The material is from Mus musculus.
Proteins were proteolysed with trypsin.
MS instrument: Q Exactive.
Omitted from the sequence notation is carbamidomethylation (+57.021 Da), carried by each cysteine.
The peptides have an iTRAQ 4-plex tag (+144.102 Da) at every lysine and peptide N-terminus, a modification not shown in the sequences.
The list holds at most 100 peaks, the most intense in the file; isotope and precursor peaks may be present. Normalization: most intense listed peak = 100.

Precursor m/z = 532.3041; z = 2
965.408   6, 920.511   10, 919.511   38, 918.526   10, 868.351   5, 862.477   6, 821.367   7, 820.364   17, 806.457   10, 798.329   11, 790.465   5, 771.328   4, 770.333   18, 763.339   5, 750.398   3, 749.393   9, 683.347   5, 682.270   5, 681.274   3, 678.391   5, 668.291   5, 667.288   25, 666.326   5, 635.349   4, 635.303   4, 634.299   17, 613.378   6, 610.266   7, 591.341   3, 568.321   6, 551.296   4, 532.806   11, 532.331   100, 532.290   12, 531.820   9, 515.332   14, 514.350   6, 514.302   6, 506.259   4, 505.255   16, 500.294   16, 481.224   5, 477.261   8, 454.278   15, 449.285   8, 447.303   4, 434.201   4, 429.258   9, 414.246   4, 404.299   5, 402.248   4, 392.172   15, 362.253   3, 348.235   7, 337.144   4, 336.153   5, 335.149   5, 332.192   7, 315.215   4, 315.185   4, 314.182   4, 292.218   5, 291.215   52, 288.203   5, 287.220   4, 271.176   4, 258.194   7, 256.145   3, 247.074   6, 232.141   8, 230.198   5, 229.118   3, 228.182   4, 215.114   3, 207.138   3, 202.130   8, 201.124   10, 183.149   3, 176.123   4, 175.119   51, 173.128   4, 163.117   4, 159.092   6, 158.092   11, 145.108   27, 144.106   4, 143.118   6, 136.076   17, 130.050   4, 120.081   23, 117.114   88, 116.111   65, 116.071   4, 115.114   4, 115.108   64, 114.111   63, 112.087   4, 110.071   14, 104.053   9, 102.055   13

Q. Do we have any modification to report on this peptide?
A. Nope.

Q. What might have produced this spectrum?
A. GINAIFER 0.99

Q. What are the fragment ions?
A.
  117.114 reporter ion
  116.111 reporter ion
  115.108 reporter ion
  114.111 reporter ion
  175.119 y1
  145.108 cleaved tag
  120.081 imm. F
  500.294 b4
  102.055 imm. E
  158.092 y1-NH3
  749.393 y6
  429.258 b3
  202.130 b1
  613.378 b5
  862.477 y7
  287.220 a2
  635.349 y5
  434.201 y3-NH3
  176.123 y1 isotope
  315.215 b2
  115.114 reporter ion
  112.087 imm. R-NH3
  750.398 y6 isotope

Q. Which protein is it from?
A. Pre-mRNA-splicing factor CWC22 homolog (Cwc22, Q8C5N3), residues 309 to 316 (shared; other genes: 4).